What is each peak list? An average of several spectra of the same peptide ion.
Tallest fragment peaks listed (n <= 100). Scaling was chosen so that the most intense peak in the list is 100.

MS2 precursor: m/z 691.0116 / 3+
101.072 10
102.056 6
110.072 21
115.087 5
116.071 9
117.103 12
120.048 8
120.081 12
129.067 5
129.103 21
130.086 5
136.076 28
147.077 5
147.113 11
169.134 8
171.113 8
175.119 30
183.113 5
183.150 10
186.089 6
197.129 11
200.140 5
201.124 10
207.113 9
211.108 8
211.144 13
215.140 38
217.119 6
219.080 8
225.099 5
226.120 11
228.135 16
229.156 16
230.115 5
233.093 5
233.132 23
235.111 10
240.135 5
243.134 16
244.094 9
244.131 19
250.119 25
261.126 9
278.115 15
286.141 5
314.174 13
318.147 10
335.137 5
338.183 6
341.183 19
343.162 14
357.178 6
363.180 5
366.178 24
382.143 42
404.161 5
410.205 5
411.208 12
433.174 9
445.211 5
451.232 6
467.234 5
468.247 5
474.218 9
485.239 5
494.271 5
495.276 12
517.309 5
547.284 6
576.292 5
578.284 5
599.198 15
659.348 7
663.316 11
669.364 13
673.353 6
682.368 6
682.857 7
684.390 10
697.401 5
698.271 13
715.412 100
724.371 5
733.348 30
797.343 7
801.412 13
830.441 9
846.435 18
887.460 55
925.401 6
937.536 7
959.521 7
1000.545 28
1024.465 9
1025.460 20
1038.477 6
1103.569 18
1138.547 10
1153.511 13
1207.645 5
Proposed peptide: N(deam)YVRRN(deam)YGSLIGEATAER
Certainty: very likely, 90%
Lower-ranked matches: n/a
PTMs: deamidation on N1 and deamidation on N6
Chemical formula: C88H139N27O31
Theoretical neutral mass: 2070.0130 Da
Bonds covered: 6 of 17
Protein match: Cell shape-determining protein MreB (mreB, P0A9X4)
Protein positions: 200-217
Stretches of unproven order: N1-Y7, G8-S9, G12-E13, A14-E17
Assigned peaks: 175.119 is y1, 733.348 is y7, 136.076 is immonium Y, 1103.569 is y11, 846.435 is y8, 959.521 is y9, 547.284 is y5, 102.056 is immonium E, 230.115 is y4-NH3(2+)

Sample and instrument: The sample is from Escherichia coli. Fragmentation was done with HCD.